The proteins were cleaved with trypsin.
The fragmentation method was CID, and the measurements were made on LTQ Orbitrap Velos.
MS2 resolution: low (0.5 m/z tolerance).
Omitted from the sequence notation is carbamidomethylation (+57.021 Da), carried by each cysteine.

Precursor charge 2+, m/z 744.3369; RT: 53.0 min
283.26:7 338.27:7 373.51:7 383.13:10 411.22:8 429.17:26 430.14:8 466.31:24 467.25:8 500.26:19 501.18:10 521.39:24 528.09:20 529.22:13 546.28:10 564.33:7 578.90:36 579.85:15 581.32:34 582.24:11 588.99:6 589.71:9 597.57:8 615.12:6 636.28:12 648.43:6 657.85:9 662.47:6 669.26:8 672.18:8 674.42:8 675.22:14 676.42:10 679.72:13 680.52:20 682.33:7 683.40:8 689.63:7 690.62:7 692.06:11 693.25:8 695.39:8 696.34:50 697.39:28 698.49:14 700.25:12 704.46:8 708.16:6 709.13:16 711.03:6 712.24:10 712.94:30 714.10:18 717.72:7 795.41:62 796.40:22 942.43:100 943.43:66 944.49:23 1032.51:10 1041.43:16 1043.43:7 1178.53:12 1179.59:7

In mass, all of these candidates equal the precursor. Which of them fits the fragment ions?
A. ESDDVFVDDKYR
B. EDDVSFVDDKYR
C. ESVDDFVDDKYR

A, namely ESDDVFVDDKYR. Matched b and y ions per candidate: 13 for A, 10 for B and 11 for C.

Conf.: very high
Fragment matches:
| m/z | ion |
|---|---|
| 338.27 | y2 |
| 429.17 | b4-18 |
| 430.14 | b4-18 iso1 |
| 466.31 | y3 |
| 467.25 | y3 iso1 |
| 521.39 | y8^2+ |
| 546.28 | b5 |
| 564.33 | y4-17 |
| 578.90 | y9^2+ |
| 581.32 | y4 |
| 582.24 | y4 iso1 |
| 636.28 | y10^2+ |
| 675.22 | b6-18 |
| 696.34 | y5 |
| 697.39 | y5 iso1 |
| 795.41 | y6 |
| 796.40 | y6 iso1 |
| 942.43 | y7 |
| 943.43 | y7 iso1 |
| 1041.43 | y8 |